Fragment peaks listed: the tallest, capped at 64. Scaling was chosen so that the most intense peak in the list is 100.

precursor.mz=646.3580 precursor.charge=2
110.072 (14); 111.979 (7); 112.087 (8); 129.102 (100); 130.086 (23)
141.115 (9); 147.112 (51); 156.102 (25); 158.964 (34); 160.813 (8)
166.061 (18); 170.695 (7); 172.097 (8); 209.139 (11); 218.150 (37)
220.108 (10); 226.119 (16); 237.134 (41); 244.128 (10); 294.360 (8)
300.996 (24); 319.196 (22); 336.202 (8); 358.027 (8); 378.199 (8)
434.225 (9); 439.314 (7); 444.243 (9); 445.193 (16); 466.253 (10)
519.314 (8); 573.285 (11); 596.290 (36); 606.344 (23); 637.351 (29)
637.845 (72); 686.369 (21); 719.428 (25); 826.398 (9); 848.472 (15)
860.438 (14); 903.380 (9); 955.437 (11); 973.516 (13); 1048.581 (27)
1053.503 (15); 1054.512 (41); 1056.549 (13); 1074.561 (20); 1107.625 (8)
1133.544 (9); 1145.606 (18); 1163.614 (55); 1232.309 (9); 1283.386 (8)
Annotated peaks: y(1) (147.112); y(2) (218.150); y(3) (319.196); y(5) (519.314); y(6) (606.344); y(7) (719.428); y(8) (848.472); y(9) (1048.581); y(10) (1163.614); b(2) (244.128); b(3) (444.243); b(4) (573.285); b(5) (686.369); b(7) (860.438); b(8) (973.516); b(9) (1074.561); b(10) (1145.606); y(1)-H2O (129.102); y(1)-NH3 (130.086); b(2)-H2O (226.119); b(6)-H2O²⁺ (378.199); b(9)-H2O (1056.549); precursor-H2O²⁺ (637.351); precursor-NH3²⁺ (637.845); internal DK[Lactyl]E (445.193)
Assignment: KDK[Lactyl]EISSLTAK
ID confidence: probable
Other candidates: none
Mass error: -1.3 ppm
Cleavages seen: 10 of 10
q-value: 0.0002
Neutral mass: 1290.701 Da
Stretches of unproven order: none

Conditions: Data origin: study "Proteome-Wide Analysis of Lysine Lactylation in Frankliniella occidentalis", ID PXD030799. Taxon: Frankliniella sp. BIOUG14947-G11. Conditions of this sample: material: whole insect; extract: anti-lactyllysine immunoaffinity enrichment. For digestion, trypsin was used. For these measurements the instrument was Q Exactive HF and fragmentation was done by HCD.